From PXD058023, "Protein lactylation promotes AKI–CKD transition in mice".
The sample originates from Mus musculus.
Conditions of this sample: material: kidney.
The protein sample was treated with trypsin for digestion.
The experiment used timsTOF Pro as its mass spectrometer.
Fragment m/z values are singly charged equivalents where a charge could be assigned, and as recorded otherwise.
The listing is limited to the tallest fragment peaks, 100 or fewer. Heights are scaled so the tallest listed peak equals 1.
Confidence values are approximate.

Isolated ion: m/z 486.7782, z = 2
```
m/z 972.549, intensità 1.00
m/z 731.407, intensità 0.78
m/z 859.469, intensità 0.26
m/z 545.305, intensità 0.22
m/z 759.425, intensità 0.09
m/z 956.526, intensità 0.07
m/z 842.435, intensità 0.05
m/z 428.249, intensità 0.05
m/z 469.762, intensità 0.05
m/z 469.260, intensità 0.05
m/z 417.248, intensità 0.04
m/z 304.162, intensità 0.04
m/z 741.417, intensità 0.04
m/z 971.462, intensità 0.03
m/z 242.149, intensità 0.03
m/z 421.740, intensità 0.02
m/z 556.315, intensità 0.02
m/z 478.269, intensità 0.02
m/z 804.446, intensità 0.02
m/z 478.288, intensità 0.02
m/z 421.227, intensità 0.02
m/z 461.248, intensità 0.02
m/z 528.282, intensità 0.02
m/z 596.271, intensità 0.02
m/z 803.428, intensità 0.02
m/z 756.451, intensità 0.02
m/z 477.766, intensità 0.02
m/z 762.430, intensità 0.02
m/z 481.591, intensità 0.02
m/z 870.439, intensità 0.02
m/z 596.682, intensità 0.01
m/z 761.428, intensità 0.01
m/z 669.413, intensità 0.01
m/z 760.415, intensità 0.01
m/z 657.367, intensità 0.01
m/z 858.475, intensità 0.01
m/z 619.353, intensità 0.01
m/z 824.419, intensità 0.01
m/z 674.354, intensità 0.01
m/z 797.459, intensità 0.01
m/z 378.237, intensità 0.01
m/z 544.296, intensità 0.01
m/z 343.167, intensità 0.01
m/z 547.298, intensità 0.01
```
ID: LQK(cm)QIER
Confidence: 70%
Alternative assignments: none
Measured neutral mass: 971.542 Da
Fragment matches:
precursor	972.55
y5	731.41
y6	859.47
y4	545.31
y6-17	842.44
b3	428.25
y3	417.25
y2	304.16
b2	242.15
b4	556.32
precursor-17(2+)	478.27
y6-18(2+)	421.23
y4-17	528.28
precursor-18(2+)	477.77